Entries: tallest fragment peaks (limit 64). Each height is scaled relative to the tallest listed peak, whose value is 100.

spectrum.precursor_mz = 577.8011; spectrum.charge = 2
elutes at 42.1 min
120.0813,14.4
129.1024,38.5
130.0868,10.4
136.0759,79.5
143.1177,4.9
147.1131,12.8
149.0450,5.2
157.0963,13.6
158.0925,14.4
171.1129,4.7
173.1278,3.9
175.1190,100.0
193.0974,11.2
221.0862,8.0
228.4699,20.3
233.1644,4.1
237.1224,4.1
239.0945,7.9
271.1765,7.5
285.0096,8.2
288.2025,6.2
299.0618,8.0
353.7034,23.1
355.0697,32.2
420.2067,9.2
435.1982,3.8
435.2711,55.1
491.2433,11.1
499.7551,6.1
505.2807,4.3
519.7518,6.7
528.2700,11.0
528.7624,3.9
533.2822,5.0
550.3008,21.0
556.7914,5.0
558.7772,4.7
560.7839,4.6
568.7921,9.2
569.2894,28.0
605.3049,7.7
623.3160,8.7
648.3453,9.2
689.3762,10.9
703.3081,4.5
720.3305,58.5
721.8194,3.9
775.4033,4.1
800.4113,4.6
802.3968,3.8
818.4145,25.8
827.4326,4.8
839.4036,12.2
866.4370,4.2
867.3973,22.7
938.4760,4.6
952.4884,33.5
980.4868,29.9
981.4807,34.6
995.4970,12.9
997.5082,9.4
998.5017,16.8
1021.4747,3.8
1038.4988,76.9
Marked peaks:
mz,ion
120.0813,immonium F
129.1024,a2
136.0759,immonium Y
157.0963,b2
158.0925,y1-17
175.1190,y1
271.1765,y2-17
288.2025,y2
353.7034,y5^2+
435.2711,y3
491.2433,y7-17^2+
499.7551,y7^2+
519.7518,y8-17^2+
528.2700,y8^2+
550.3008,y4
568.7921,prec-18^2+
569.2894,prec-17^2+
605.3049,b5
689.3762,y5-17
703.3081,b6-17
720.3305,b6
818.4145,y6-17
839.4036,a7
867.3973,b7
952.4884,a8
980.4868,b8
981.4807,y7-17
998.5017,y7
1038.4988,y8-17
Candidates:
1. VGYERDFLR [99%]
Modified residues: none
Monoisotopic mass: 1153.5880 Da
From protein: Luc7-like protein 3 (LUC7L3, O95232)
Observed mass: 1153.588 Da

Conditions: Source organism: Homo sapiens. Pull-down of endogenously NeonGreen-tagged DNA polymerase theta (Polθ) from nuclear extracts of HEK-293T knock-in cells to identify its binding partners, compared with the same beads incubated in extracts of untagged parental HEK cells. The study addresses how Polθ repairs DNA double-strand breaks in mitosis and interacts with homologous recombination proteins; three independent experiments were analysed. Experimental condition: strain: HEK-293T; material: nuclear extract; extract: mNeonGreen-Trap immunoprecipitation. The sample was digested using trypsin. For these measurements the instrument was Orbitrap Exploris 480 and fragmentation was done by HCD.